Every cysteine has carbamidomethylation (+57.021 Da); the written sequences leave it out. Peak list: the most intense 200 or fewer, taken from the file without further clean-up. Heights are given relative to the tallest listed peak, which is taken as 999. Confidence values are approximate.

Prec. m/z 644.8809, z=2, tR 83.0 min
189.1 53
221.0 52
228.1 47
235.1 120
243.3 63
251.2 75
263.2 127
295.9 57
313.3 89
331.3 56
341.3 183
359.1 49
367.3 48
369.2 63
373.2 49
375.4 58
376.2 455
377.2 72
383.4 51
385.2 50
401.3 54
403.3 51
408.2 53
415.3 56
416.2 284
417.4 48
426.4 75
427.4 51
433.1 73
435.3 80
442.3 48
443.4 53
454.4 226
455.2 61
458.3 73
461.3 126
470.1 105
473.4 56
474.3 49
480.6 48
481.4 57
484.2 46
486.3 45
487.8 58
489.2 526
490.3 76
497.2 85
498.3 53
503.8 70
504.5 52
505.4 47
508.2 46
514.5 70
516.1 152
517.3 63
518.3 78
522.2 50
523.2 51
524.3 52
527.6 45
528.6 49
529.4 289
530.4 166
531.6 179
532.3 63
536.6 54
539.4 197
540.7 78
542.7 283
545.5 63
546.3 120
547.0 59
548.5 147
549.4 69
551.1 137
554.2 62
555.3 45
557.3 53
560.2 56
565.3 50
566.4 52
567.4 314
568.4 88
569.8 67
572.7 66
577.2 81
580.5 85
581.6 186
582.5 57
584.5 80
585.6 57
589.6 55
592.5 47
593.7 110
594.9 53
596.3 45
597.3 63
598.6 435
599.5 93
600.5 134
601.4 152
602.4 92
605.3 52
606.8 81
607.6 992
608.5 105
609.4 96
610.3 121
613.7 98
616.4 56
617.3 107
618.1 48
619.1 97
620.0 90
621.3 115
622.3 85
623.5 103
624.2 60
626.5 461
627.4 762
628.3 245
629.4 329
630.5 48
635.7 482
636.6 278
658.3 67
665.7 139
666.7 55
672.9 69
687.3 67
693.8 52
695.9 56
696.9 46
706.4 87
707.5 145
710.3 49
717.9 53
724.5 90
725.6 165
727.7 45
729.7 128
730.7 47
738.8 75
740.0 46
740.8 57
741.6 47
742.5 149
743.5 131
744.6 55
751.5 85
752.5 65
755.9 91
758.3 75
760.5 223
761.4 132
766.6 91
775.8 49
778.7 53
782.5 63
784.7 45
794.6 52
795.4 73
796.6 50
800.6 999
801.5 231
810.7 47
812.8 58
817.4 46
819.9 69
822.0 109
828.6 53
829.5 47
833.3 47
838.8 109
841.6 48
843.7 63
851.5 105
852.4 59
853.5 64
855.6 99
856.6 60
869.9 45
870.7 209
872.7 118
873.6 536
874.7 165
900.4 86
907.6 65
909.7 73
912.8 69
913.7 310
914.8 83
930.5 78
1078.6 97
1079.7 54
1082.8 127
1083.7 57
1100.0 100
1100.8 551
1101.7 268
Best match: DFLIGTLIGGIIG
Match probability: 0.99
Other contenders: nothing close
Elemental formula: C61H101N13O17
Theoretical neutral mass: 1287.7438 Da
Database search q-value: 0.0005
Cleavage: one end was not made by the enzyme
Assignments:
189.1  y2
235.1  a2
263.2  b2
341.3  y4-H2O
376.2  b3
377.2  b3+i
416.2  y5
417.4  y5+i
461.3  a4
489.2  b4
490.3  b4+i
518.3  a5
529.4  y6
546.3  b5
629.4  b6-H2O
630.5  b6-H2O+i
635.7  parent-H2O^2
742.5  b7-H2O
743.5  y8
744.6  y8+i
760.5  b7
761.4  b7+i
782.5  y9-H2O
800.6  y9
801.5  y9+i
855.6  b8-H2O
856.6  b8-H2O+i
873.6  b8
874.7  b8+i
913.7  y10
914.8  y10+i
930.5  b9
1100.8  b11
1101.7  b11+i

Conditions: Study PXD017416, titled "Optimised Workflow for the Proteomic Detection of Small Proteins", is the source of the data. This sample is of Bacillus subtilis subsp. subtilis str. 168 origin. Conditions of this sample: strain: 168 trp+; material: cells (intracellular proteins); extract: Lys-C digest; method: LTQ Orbitrap Elite, CID. Fragmentation used: CID. The fragment scans are low resolution (about ±0.5 m/z).